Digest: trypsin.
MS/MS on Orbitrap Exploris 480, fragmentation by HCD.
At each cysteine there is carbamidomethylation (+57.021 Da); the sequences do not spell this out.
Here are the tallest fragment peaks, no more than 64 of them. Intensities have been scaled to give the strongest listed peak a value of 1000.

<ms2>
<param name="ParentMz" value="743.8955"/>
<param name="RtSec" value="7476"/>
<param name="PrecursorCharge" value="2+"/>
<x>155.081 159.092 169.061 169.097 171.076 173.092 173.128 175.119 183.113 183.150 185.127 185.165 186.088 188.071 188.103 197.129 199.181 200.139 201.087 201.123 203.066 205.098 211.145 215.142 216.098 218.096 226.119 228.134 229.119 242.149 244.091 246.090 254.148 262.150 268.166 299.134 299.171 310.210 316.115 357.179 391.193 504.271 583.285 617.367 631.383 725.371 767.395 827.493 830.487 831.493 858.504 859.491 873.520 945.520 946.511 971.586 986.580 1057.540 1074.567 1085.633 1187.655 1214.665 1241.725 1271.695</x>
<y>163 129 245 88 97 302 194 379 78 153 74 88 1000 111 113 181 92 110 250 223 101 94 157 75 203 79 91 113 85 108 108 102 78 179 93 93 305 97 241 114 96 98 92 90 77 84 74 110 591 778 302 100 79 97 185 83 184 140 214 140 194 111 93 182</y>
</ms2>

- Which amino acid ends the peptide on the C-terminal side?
  That is arginine (R).

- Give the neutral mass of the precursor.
  The m/z less the proton mass (1.00728), all multiplied by 2, is 1485.776 Da.

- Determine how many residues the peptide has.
  Residue count: 13.

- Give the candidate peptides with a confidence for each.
  NTGENLLQLLESR - 0.99

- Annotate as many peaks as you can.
  y1 = 175.12; y2 = 262.15; y3 = 391.19; y4 = 504.27; y5 = 617.37; y7 = 858.50; y8 = 971.59; y9 = 1085.63; y10 = 1214.67; y11 = 1271.70; b2 = 216.10; a2 = 188.10